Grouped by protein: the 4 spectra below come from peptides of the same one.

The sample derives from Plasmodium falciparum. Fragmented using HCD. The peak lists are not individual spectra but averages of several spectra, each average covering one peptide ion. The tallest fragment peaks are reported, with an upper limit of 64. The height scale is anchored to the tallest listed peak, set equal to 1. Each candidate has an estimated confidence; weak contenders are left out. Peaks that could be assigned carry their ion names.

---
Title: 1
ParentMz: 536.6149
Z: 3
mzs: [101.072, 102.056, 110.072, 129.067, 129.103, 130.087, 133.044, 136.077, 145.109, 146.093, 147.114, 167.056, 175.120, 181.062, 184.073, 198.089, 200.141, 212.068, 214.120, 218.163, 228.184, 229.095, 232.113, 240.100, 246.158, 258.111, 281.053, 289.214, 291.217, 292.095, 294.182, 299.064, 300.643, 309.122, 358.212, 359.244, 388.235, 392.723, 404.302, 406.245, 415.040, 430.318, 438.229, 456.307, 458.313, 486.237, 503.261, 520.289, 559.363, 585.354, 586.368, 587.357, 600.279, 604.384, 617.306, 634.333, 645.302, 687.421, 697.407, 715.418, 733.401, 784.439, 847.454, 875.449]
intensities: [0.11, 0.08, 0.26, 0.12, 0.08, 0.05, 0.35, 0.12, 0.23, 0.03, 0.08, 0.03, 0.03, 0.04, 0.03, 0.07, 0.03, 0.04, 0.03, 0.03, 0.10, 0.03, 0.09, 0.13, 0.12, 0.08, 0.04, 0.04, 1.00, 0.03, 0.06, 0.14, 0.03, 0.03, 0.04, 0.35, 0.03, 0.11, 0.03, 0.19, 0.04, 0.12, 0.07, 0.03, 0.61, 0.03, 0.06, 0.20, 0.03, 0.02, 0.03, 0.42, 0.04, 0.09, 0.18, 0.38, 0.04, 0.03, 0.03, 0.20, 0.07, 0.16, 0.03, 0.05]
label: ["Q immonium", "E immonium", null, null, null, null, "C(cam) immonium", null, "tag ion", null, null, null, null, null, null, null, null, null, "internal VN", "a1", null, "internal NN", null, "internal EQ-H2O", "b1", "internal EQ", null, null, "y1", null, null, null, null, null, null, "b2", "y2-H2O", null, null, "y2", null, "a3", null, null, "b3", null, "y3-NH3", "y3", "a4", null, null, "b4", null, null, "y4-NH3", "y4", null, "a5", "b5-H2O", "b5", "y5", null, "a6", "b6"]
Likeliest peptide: [iTRAQ4plex]-TLVEQC[Carbamidomethyl]VNNDK[iTRAQ4plex]
How sure: confident, 99%

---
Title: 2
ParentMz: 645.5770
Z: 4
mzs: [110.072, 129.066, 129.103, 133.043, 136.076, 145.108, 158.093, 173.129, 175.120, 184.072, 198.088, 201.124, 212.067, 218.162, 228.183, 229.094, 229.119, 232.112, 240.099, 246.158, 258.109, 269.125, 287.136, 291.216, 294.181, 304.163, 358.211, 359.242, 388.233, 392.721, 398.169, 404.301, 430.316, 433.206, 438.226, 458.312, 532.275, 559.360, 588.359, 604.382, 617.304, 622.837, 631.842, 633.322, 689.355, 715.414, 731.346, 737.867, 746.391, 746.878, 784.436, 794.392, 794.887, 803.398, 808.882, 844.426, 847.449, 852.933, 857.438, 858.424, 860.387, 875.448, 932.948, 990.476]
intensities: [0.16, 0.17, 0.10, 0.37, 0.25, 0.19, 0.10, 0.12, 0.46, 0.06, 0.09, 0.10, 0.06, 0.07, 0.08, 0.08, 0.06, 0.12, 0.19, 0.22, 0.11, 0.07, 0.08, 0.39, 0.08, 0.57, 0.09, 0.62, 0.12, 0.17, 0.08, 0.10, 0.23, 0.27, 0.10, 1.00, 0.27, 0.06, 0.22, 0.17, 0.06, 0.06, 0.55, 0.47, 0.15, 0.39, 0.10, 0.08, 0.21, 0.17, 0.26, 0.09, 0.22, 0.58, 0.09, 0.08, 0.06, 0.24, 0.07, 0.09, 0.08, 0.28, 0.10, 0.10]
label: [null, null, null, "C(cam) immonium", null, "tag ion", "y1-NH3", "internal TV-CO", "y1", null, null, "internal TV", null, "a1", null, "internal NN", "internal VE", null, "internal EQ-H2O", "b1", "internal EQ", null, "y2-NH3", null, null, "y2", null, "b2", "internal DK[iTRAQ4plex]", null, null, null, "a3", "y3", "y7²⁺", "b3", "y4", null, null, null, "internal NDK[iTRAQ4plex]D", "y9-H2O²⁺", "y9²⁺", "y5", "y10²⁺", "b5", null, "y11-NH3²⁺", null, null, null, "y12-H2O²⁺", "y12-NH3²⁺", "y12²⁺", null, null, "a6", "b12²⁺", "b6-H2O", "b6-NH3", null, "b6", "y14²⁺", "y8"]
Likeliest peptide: [iTRAQ4plex]-TLVEQC[Carbamidomethyl]VNNDK[iTRAQ4plex]DELTVEER
How sure: confident, 99%

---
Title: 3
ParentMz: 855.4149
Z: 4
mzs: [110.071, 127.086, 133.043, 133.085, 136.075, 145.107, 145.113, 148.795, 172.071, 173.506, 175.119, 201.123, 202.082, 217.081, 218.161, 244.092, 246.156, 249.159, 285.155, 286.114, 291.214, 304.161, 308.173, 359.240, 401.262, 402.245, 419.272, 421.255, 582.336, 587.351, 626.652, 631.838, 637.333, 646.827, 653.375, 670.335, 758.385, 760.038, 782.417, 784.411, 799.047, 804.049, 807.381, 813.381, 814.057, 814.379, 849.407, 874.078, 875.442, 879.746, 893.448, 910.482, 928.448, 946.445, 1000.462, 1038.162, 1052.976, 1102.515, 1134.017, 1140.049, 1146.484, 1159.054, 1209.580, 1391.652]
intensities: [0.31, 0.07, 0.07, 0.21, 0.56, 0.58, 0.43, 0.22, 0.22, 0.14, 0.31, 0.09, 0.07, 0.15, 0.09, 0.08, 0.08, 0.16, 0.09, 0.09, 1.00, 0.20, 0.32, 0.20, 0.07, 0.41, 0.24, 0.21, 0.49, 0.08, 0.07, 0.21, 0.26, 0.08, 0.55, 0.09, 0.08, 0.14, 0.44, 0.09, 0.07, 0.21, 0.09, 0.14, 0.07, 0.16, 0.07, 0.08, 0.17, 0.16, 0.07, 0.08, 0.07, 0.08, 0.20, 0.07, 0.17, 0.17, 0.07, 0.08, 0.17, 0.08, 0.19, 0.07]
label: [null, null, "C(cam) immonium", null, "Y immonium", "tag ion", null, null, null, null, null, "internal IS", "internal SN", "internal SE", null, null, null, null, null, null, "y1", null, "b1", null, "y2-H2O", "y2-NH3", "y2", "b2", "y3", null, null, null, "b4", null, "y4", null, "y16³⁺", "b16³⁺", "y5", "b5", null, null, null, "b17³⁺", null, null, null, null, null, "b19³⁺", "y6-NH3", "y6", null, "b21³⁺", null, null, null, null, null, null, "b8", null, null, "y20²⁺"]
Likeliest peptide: [iTRAQ4plex]-YISEFSC[Carbamidomethyl]DEGK[iTRAQ4plex]K[iTRAQ4plex]EASNC[Carbamidomethyl]AQEAYQK[iTRAQ4plex]
How sure: confident, 99%

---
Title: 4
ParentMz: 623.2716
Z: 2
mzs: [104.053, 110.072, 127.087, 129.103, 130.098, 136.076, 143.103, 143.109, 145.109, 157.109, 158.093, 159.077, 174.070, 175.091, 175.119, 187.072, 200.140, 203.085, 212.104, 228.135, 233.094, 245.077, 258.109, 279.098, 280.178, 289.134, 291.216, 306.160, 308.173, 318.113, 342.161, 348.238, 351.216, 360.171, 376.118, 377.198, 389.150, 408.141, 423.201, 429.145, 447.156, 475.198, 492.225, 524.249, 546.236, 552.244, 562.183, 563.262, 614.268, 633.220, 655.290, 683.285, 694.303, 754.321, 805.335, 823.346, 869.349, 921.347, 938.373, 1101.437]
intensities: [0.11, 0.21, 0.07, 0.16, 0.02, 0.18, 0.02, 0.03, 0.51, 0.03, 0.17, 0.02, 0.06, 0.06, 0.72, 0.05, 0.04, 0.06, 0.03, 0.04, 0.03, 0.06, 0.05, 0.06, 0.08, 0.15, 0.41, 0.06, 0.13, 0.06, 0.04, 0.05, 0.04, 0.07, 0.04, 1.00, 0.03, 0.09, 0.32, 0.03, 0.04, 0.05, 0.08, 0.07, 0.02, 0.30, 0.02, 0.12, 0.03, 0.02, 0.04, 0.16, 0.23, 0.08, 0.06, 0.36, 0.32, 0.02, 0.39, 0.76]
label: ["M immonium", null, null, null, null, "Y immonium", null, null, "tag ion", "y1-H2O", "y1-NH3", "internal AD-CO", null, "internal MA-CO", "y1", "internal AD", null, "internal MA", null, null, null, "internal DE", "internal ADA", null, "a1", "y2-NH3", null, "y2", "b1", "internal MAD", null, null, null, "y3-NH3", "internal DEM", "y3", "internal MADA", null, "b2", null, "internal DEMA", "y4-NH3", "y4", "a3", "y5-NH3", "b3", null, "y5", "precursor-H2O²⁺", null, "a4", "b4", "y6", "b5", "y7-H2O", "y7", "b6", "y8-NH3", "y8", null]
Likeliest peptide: [iTRAQ4plex]-YDEMADAMR
How sure: confident, 99%

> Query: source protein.
14-3-3 protein I (14-3-3I, C0H4V6).

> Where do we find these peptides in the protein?
YDEMADAMR (27-35), TLVEQCVNNDK (36-46), TLVEQCVNNDKDELTVEER (36-54), YISEFSCDEGKKEASNCAQEAYQK (143-166).

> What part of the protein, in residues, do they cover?
Out of 262 residues, 52; that is 20%.